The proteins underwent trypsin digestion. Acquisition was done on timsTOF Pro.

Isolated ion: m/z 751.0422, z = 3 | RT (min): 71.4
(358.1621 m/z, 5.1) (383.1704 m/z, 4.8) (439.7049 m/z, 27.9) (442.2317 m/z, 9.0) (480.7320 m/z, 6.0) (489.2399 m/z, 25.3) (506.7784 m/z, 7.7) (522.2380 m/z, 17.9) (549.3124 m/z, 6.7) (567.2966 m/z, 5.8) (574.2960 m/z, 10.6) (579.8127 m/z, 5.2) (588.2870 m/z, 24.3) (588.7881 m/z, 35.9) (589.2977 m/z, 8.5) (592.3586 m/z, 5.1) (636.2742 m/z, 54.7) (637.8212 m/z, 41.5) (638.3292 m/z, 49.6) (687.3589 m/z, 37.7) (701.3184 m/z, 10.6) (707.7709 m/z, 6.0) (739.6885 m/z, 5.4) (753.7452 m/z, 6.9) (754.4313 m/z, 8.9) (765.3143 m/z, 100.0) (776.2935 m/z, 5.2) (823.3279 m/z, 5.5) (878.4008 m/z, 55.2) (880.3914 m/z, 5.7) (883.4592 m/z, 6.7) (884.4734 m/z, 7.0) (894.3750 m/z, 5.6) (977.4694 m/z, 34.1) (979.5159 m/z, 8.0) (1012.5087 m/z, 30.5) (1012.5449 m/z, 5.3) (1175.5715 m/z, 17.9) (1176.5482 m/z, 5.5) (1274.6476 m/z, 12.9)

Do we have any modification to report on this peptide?
Yes, the peptide carries cyclisation to pyroglutamate on the N-terminus and oxidation on M16.

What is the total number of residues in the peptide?
Residues: 18.

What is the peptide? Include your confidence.
[-17.0265]-QLRPLYEEYVVLENEM[+15.9949]AR (99%)

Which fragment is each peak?
765.3143: y6, 878.4008: y7, 636.2742: y5, 637.8212: b10^2, 687.3589: b11^2, 977.4694: y8, 1012.5087: b8, 439.7049: y7^2, 489.2399: y8^2, 588.2870: b9^2, 522.2380: y4, 1175.5715: b9, 1274.6476: b10, 701.3184: y6-64, 442.2317: b7^2, 754.4313: b6, 883.4592: b7, 480.7320: y8-17^2, 1012.5449: y9-64, 383.1704: y6^2

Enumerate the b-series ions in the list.
b6, b7, b8, b9, b10 and b11.

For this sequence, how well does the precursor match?
Calculated m/z: 751.0403; error: +2.5 ppm.

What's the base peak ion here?
m/z 765.3143, ion y6, the last 6 residues (ENEMAR), charge 1+.